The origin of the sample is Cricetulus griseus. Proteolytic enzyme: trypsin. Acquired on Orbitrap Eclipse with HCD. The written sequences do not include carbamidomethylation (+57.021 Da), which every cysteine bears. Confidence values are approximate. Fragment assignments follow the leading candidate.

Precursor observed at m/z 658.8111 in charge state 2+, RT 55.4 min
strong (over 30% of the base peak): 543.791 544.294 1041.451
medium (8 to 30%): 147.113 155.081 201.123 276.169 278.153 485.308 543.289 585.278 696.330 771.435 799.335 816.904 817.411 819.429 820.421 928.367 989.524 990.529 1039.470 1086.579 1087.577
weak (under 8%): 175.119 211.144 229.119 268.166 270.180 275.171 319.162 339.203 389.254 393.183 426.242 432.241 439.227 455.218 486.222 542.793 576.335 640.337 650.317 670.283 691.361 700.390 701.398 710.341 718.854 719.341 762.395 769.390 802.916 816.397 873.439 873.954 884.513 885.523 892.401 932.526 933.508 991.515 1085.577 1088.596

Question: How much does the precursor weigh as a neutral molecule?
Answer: It comes to 1315.608 Da, via (m/z − 1.00728) × 2.

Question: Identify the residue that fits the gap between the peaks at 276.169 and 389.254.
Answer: The separation is 113.085, consistent with leucine or isoleucine (L/I) at residue mass 113.084.

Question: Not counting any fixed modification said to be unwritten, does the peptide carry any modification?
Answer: No, there is none to report.

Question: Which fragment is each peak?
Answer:
y1	147.11
b2	276.17
y2	278.15
b3	389.25
y3	393.18
y9^2	585.28
y5	670.28
y6	799.34
y7	928.37
b8	1039.47
y8	1041.45

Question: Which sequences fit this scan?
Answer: FKLEENYDMK (confident, 99%)
Probable second peptide in the scan: TTVHQEPDGKPASSPVILASQPIQK (4+, m/z 657.85): y2 275.17, b4 439.23, y4 485.31, b6 696.33, y7 771.44, y8 884.51